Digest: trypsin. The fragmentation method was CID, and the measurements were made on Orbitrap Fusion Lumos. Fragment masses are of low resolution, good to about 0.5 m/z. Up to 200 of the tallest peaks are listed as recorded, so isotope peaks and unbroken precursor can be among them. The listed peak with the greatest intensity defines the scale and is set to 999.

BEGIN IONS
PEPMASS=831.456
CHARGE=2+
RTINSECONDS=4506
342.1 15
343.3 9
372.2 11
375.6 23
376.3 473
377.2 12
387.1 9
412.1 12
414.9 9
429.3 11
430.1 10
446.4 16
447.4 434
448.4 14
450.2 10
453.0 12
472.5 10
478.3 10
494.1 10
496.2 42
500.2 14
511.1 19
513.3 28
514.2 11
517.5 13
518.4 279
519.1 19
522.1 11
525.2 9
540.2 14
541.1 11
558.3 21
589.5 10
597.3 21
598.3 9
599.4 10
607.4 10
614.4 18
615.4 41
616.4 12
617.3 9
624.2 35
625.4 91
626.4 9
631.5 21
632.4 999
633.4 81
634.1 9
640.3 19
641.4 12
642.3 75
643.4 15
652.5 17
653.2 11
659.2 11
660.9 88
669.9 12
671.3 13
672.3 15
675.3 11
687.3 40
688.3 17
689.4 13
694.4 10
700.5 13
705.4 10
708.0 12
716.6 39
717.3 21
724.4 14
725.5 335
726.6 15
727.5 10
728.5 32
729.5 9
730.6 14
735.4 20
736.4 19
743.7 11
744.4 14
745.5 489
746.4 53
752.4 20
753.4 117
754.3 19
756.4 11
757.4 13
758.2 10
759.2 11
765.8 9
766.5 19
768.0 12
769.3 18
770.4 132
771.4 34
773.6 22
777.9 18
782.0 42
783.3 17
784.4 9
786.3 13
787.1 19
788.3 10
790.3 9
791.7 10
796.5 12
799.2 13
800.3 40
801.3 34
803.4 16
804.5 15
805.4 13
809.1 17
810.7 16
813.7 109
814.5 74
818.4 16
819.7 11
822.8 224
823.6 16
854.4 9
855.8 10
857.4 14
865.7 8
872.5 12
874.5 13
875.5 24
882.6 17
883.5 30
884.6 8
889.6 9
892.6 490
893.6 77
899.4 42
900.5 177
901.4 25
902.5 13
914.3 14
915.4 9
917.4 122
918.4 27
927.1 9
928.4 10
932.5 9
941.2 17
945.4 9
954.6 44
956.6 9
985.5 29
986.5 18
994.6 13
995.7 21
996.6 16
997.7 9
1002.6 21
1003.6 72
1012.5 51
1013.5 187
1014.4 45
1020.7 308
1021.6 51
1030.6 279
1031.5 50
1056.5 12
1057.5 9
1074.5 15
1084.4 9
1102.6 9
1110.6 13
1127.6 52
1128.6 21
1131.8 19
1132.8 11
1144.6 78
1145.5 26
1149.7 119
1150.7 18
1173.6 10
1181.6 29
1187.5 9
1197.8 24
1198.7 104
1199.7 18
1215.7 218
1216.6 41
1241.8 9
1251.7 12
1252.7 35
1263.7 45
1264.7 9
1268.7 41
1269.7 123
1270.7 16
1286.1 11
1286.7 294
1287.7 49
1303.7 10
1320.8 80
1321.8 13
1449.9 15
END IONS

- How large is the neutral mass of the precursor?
  The neutral mass is 1660.897 Da, from (m/z − 1.00728) × 2.

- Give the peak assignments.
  [(376.3, "y1+"), (447.4, "y2+"), (518.4, "y3+"), (632.4, "y4+"), (745.5, "y5+"), (892.6, "y6+"), (1020.7, "y7+"), (1149.7, "y8+"), (1263.7, "y9+"), (1320.8, "y10+"), (660.9, "y10++"), (725.5, "y11++"), (782.0, "y12++"), (513.3, "b5+"), (642.3, "b6+"), (770.4, "b7+"), (917.4, "b8+"), (1030.6, "b9+"), (1144.6, "b10+"), (1215.7, "b11+"), (1286.7, "b12+"), (615.4, "y4-NH3+"), (728.5, "y5-NH3+"), (875.5, "y6-NH3+"), (1003.6, "y7-NH3+"), (625.4, "b6-NH3+"), (753.4, "b7-NH3+"), (899.4, "b8-H2O+"), (900.5, "b8-NH3+"), (1012.5, "b9-H2O+"), (1013.5, "b9-NH3+"), (1127.6, "b10-NH3+"), (1198.7, "b11-NH3+"), (1268.7, "b12-H2O+"), (1269.7, "b12-NH3+"), (822.8, "p-H2O++"), (377.2, "y1+ isotope"), (448.4, "y2+ isotope"), (514.2, "b5+ isotope"), (616.4, "y4-NH3+ isotope"), (626.4, "b6-NH3+ isotope"), (633.4, "y4+ isotope"), (643.4, "b6+ isotope"), (729.5, "y5-NH3+ isotope"), (746.4, "y5+ isotope"), (754.3, "b7-NH3+ isotope"), (771.4, "b7+ isotope"), (893.6, "y6+ isotope"), (901.4, "b8-NH3+ isotope"), (918.4, "b8+ isotope"), (1014.4, "b9-NH3+ isotope"), (1021.6, "y7+ isotope"), (1031.5, "b9+ isotope"), (1128.6, "b10-NH3+ isotope"), (1145.5, "b10+ isotope"), (1150.7, "y8+ isotope"), (1199.7, "b11-NH3+ isotope"), (1216.6, "b11+ isotope"), (1264.7, "y9+ isotope"), (1270.7, "b12-NH3+ isotope"), (1287.7, "b12+ isotope"), (1321.8, "y10+ isotope")]

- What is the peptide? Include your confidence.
  VLEGNEQFINAAK[TMT6plex] - near certain, 99%

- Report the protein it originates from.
  Serine protease 1 (PRSS1, P07477), residues 80 to 92; number of other genes with the same peptide: 4.

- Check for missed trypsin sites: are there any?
  Missed cleavages: none.

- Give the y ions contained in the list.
  y1, y2, y3, y4, y5, y6, y7, y8, y9, y10, y11 and y12.

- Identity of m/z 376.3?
  m/z 376.3 corresponds to y1+, i.e. the last residue (K), charge 1+.